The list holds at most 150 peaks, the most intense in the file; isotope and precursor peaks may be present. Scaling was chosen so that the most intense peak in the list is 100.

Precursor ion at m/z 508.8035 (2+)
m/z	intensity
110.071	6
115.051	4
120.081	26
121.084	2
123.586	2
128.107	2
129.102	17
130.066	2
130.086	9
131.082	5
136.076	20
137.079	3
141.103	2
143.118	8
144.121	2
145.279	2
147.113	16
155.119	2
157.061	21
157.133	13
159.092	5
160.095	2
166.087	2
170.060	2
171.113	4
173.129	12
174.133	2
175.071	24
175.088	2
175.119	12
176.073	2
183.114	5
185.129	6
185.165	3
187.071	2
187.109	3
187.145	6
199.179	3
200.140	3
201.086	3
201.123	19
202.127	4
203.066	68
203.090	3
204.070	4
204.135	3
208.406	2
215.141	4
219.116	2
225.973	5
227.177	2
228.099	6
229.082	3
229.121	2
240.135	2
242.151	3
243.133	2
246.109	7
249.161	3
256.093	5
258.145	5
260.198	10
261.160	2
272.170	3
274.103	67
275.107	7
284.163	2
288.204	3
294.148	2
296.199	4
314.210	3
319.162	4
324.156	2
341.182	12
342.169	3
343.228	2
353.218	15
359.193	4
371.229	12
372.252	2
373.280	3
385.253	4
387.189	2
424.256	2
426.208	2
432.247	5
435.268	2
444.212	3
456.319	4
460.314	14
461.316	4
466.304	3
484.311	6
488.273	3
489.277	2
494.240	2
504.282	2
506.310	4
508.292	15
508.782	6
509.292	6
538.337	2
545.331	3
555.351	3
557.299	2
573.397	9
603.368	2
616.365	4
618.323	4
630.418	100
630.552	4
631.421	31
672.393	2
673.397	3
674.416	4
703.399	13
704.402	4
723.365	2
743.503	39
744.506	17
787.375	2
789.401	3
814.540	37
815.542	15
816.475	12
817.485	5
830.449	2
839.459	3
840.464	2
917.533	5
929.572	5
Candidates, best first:
#1 SDALGISLIK: very strong, 99%
PTMs: none
Chemical formula: C45H81N11O15
Calculated mass: 1015.5914 Da
Precursor error: +1.1 ppm
Share of listed intensity explained: 58%
Bonds covered: 9 of 9
Residues the ladder does not order: none
Ions assigned: 129.102 [y1-H2O]; 130.086 [y1-NH3]; 143.118 [int(LG-CO)]; 144.121 [int(LG-CO) isotope]; 147.113 [y1]; 157.133 [int(AL-CO)]; 171.113 [int(LG)]; 175.071 [a2]; 176.073 [a2 isotope]; 185.129 [int(AL)]; 187.071 [int(DA)]; 199.179 [int(LI-CO)]; 203.066 [b2]; 204.070 [b2 isotope]; 227.177 [int(LI)]; 240.135 [int(GIS-H2O)]; 242.151 [int(ALG)]; 246.109 [a3]; 256.093 [b3-H2O]; 258.145 [int(GIS)]; 260.198 [y2]; 274.103 [b3]; 275.107 [b3 isotope]; 359.193 [a4]; 371.229 [int(LGIS)]; 372.252 [y7^2+]; 373.280 [y3]; 387.189 [b4]; 444.212 [b5]; 460.314 [y4]; 461.316 [y4 isotope]; 557.299 [b6]; 573.397 [y5]; 630.418 [y6]; 631.421 [y6 isotope]; 743.503 [y7]; 744.506 [y7 isotope]; 814.540 [y8]; 815.542 [y8 isotope]; 929.572 [y9]
Probable second peptide in the scan: VTLSALIDGK (2+, m/z 508.80): 201.123 [b2]; 204.135 [y2]; 314.210 [b3]; 319.162 [y3]; 432.247 [y4]; 545.331 [y5]; 616.365 [y6]; 703.399 [y7]; 917.533 [y9]

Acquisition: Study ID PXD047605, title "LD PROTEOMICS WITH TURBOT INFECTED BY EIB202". Sample: Scophthalmus maximus. Sample conditions: material: liver lipid droplets; time: 48 hours post-injection; treatment: PBS injection (control). The digestion used trypsin. Setup: Q Exactive HF, HCD.